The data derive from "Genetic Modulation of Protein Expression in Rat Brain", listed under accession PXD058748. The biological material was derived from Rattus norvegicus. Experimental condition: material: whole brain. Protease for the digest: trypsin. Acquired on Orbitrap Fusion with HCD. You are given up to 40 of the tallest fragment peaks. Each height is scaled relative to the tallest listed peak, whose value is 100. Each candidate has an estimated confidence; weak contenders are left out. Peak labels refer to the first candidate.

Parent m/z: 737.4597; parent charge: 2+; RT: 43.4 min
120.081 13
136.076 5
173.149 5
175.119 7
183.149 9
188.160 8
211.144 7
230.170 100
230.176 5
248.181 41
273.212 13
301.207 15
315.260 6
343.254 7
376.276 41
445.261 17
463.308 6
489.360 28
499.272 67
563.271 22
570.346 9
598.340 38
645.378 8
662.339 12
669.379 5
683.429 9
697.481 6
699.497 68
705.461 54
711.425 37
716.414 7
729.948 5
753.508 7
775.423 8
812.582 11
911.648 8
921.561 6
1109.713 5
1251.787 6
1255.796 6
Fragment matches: 376.28 y1+; 489.36 y2+; 699.50 y4+; 812.58 y5+; 911.65 y6+; 301.21 b1+; 563.27 b3+; 662.34 b4+; 775.42 b5+; 1109.71 y8-CH4SO+; 499.27 b3-CH4SO+; 598.34 b4-CH4SO+; 711.43 b5-CH4SO+; 921.56 b7-CH4SO+; 273.21 a1+; 705.46 precursor-CH4SO++; 230.17 intact tag
Suggested sequence: (+229.16)-AM(+15.99)DVLPILK(+229.16)
Match confidence: very high, 99%
Modifications: a TMT 6/10/11-plex tag on the N-terminus, oxidation on M2 and a TMT 6/10/11-plex tag on K9; Molecular formula: C62[13C]8H122N12[15N]2O17S; Share of listed intensity explained: 72%; Backbone bonds with an ion: 6 of 8; Protein match: Triple functional domain protein (Trio, F1M0Z1); Neutral mass: 1472.905 Da